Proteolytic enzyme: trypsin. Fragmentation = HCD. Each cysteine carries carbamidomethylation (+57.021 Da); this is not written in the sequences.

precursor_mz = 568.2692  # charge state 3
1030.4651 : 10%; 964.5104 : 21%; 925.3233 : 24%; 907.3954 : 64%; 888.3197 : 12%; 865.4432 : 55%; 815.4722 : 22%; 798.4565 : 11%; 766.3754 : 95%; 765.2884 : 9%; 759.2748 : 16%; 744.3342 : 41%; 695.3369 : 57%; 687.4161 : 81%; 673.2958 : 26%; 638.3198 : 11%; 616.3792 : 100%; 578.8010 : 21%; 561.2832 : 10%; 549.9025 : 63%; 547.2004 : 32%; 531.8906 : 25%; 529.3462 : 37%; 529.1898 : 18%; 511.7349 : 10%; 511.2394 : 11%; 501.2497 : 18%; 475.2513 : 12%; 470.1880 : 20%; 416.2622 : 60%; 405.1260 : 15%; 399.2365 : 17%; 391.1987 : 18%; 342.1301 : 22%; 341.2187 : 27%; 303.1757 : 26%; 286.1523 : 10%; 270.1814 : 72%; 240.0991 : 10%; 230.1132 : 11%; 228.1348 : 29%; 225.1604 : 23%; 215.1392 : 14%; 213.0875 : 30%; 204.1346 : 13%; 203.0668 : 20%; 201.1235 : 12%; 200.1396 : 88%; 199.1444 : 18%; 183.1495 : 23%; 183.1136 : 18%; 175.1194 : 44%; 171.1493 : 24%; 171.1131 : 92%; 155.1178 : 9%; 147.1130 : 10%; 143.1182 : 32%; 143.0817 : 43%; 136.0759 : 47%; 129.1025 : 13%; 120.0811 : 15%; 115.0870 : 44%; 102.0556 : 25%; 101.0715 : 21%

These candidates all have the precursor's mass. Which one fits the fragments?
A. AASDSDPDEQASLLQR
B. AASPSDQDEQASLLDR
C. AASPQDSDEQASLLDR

It's A: AASDSDPDEQASLLQR.

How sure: 99%
Fragment assignments: 101.0715 (imm. Q), 102.0556 (imm. E), 115.0870 (a_2), 143.0817 (b_2), 175.1194 (y_1), 230.1132 (b_3), 286.1523 (y_2-NH3), 303.1757 (y_2), 342.1301 (internal PDE), 399.2365 (y_3-NH3), 405.1260 (internal SDSD), 416.2622 (y_3), 470.1880 (internal PDEQ), 529.1898 (b_6-H2O), 529.3462 (y_4), 547.2004 (b_6), 578.8010 (y_10 2+), 616.3792 (y_5), 687.4161 (y_6), 759.2748 (b_8), 815.4722 (y_7), 888.3197 (b_9)